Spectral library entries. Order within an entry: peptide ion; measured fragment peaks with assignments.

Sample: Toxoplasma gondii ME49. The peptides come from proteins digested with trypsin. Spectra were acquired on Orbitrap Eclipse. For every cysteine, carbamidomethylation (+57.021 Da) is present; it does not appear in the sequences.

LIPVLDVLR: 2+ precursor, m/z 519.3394
84.081 2
86.096 28 Imm-L/I
101.071 1
120.081 5
129.102 2
145.097 1
159.092 1
169.134 42 int. PV-CO
175.119 6 y(1)
191.118 1
197.129 25 int. PV
199.181 39 a(2)
227.176 9 b(2)
271.177 1 y(2)-NH3
288.203 2 y(2)
310.213 3 int. IPV
328.188 1 int. VLD
387.272 14 y(3)
406.256 73 y(7)²⁺
425.240 4 int. PVLD
502.299 16 y(4)
524.309 2 int. PVLDV
550.300 1
615.383 86 y(5)
649.368 1
714.451 31 y(6)
794.477 2 y(7)-NH3
811.503 100 y(7)
P(correct): 99%

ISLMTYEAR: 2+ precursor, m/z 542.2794
84.044 4 Imm-E-H2O
84.080 4
86.096 100 Imm-L/I
103.902 3
104.052 3 Imm-M
110.071 4
120.080 13
129.102 7
136.075 7 Imm-Y
147.113 3
158.092 3 y(1)-NH3
169.133 8
173.128 22 a(2)
175.119 14 y(1)
181.520 8
183.113 8 b(2)-H2O
201.123 20 b(2)
211.144 4
217.137 10
221.128 14
246.156 14 y(2)
249.124 8
296.197 21 b(3)-H2O
314.207 5 b(3)
375.200 5 y(3)
415.199 3
485.780 4
528.326 9
538.261 15 y(4)
595.277 3
639.308 65 y(5)
646.326 4
721.323 5
722.327 9
752.341 9 y(6)-H2O
770.349 73 y(6)
835.403 7
850.485 3
865.419 4 y(7)-H2O
883.432 60 y(7)
952.450 9 y(8)-H2O
970.464 81 y(8)
980.454 5
P(correct): 99%

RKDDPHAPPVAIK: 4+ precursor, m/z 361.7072
104.052 13
110.071 23 Imm-H
115.087 7
120.080 45
129.102 36 y(1)-H2O
130.086 30 y(1)-NH3
136.075 8
147.113 44 y(1)
157.133 19
158.092 6
160.078 7
169.134 6
173.129 10
175.119 37
177.102 55
197.129 6
205.098 17
207.123 12
215.138 8
235.119 36
241.130 8
244.165 7
248.161 18
252.144 6
260.197 11 y(2)
268.166 18 int. PVA
273.120 6
274.142 6 b(7)³⁺
290.146 24
304.152 27
306.156 10 int. PHA
331.234 29 y(3)
334.151 14
338.183 8
355.527 8
359.196 7
365.218 9 int. APPV
366.181 5 b(6)-H2O²⁺
375.189 44 b(6)²⁺
375.237 7
396.710 32
400.230 6 b(3)
409.719 11
410.707 100 b(7)²⁺
419.189 32
423.715 15
430.306 6 y(4)
431.204 10
445.235 6
451.266 9
459.232 18 b(8)²⁺
487.336 13
490.294 15
515.258 32 b(4)
518.258 70
522.301 10
527.358 10 y(5)
541.273 12
586.293 10
586.402 7
591.335 19
612.313 12 b(5)
623.327 6
683.459 6
P(correct): 99%